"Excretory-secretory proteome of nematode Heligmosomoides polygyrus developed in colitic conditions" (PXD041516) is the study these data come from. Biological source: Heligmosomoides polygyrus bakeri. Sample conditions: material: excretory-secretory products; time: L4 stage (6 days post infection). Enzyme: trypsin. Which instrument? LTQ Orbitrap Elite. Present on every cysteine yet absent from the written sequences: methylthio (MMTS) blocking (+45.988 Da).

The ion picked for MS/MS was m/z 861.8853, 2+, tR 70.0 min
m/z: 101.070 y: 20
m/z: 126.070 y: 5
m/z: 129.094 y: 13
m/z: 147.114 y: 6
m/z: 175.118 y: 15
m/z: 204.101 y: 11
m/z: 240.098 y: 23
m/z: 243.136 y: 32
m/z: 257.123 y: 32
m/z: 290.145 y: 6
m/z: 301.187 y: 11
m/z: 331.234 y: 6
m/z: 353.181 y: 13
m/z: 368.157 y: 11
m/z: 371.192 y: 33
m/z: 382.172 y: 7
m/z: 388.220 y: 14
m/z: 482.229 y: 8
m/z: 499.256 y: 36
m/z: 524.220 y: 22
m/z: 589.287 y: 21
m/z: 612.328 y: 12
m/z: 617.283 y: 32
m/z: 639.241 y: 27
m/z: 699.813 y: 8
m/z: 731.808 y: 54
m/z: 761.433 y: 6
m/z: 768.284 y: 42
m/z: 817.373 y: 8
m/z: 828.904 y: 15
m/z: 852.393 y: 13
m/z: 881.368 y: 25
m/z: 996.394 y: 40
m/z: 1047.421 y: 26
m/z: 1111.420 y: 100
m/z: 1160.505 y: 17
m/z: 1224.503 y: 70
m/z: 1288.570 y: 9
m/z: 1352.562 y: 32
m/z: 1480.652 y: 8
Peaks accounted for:
175.118  y1 +R
290.145  y2 +D
524.220  y4 +SM[Oxidation]
639.241  y5 +D
768.284  y6 +E
881.368  y7 +L
996.394  y8 +D
1111.420  y9 +D
1224.503  y10 +L
1352.562  y11 +Q
243.136  b2 +LE
371.192  b3 +Q
499.256  b4 +Q
612.328  b5 +L
817.373  y7-CH4SO
1047.421  y9-CH4SO
1160.505  y10-CH4SO
1288.570  y11-CH4SO
731.808  y12-H2O++
353.181  b3-H2O
482.229  b4-NH3
257.123  internal QQ
101.070  Q immonium
Potential peptides:
  LEQQLDDLEDSM[Oxidation]DR (0.90)
Modified residues: oxidation on M12 | Chemical formula: C68H111N19O31S | Monoisotopic mass: 1721.7414 Da | Mass error: +8.5 ppm | Explained intensity: 76% | Bonds covered: 11 of 13 | Protein: Myosin-3 (HPBE_LOCUS11362, A0A183FTG3) | Species: Heligmosomoides polygyrus | Residues whose order the peaks leave open: L1-E2, S11-M12